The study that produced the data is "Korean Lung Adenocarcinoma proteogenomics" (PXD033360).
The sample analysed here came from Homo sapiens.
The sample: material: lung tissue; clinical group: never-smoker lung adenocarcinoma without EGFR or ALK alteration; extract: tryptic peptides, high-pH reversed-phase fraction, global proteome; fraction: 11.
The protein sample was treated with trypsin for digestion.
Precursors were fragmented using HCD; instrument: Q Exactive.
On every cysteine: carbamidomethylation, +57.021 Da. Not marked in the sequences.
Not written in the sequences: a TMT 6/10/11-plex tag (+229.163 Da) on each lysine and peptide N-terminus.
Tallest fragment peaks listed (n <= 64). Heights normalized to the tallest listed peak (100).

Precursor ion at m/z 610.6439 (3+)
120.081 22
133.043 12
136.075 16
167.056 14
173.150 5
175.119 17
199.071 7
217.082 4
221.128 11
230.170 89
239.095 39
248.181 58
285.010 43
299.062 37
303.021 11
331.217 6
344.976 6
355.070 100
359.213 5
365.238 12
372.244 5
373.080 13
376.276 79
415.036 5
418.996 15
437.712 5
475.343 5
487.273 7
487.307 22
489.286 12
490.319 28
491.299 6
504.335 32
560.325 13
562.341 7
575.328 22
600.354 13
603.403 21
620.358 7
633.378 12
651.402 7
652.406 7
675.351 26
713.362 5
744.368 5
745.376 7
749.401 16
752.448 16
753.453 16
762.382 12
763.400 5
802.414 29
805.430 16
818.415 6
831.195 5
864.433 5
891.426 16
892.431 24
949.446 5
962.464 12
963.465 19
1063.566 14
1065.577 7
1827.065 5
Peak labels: 376.276 -> y1 +K, 490.319 -> y2 +N, 603.403 -> y3 +I, 359.213 -> b1 +E, 487.273 -> b2 +Q, 600.354 -> b3 +L, 802.414 -> b5 +SD, 949.446 -> b6 +M[Oxidation], 331.217 -> a1, 230.170 -> tag ion
Candidate sequences:
  EQLSDM[Oxidation]MM[Oxidation]INK | possible, 60%
  EQLSDM[Oxidation]M[Oxidation]MINK | unlikely, 35%
The site of the modification is ambiguous.
Protein's organism: Homo sapiens
Precursor neutral mass: 1828.910 Da